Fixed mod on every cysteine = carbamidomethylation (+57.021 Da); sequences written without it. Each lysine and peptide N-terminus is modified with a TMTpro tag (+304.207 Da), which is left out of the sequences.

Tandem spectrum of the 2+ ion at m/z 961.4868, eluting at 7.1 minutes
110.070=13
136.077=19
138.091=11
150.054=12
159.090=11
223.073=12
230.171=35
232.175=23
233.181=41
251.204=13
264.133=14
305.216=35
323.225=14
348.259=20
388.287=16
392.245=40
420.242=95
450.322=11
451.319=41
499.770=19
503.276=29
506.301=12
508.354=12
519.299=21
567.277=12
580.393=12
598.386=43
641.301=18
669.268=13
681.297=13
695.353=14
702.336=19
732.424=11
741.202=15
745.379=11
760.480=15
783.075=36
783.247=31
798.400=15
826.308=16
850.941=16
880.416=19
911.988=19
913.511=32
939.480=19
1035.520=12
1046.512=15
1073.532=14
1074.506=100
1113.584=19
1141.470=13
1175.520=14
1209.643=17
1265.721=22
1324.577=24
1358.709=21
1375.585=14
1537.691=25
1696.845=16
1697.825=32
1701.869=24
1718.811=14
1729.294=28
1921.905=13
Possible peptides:
- N[+0.9840]M[+15.9949]QNAEEWFK	confident, 99%
Share of listed intensity explained: 36% | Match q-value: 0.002 | Residues whose order the peaks leave open: Q3-N4, E7-W8
Interpreted peaks:
110.070=13 [unknown]
136.077=19 [unknown]
138.091=11 [unknown]
150.054=12 [unknown]
159.090=11 [W immonium]
223.073=12 [unknown]
230.171=35 [unknown]
232.175=23 [unknown]
233.181=41 [unknown]
251.204=13 [unknown]
264.133=14 [unknown]
305.216=35 [intact tag]
323.225=14 [unknown]
348.259=20 [unknown]
388.287=16 [unknown]
392.245=40 [a1]
420.242=95 [b1]
450.322=11 [unknown]
451.319=41 [y1]
499.770=19 [unknown]
503.276=29 [b2-CH4SO]
506.301=12 [unknown]
508.354=12 [unknown]
519.299=21 [unknown]
567.277=12 [b2]
580.393=12 [unknown]
598.386=43 [y2]
641.301=18 [unknown]
669.268=13 [unknown]
681.297=13 [unknown]
695.353=14 [unknown]
702.336=19 [unknown]
732.424=11 [unknown]
741.202=15 [unknown]
745.379=11 [b4-CH4SO]
760.480=15 [unknown]
783.075=36 [unknown]
783.247=31 [unknown]
798.400=15 [unknown]
826.308=16 [unknown]
850.941=16 [unknown]
880.416=19 [b5]
911.988=19 [unknown]
913.511=32 [y4]
939.480=19 [unknown]
1035.520=12 [unknown]
1046.512=15 [unknown]
1073.532=14 [unknown]
1074.506=100 [b7-CH4SO]
1113.584=19 [y6]
1141.470=13 [unknown]
1175.520=14 [unknown]
1209.643=17 [unknown]
1265.721=22 [unknown]
1324.577=24 [b8]
1358.709=21 [unknown]
1375.585=14 [unknown]
1537.691=25 [unknown]
1696.845=16 [unknown]
1697.825=32 [unknown]
1701.869=24 [unknown]
1718.811=14 [unknown]
1729.294=28 [unknown]
1921.905=13 [unknown]

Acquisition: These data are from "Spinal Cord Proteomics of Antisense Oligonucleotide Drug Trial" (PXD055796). Sample organism: Homo sapiens. Sample conditions: run type: fraction series; material: spinal cord tissue; extract: high-pH reversed-phase peptide fraction; fraction: 60. Proteins were proteolysed with trypsin. Fragmentation: HCD; instrument: Orbitrap Astral.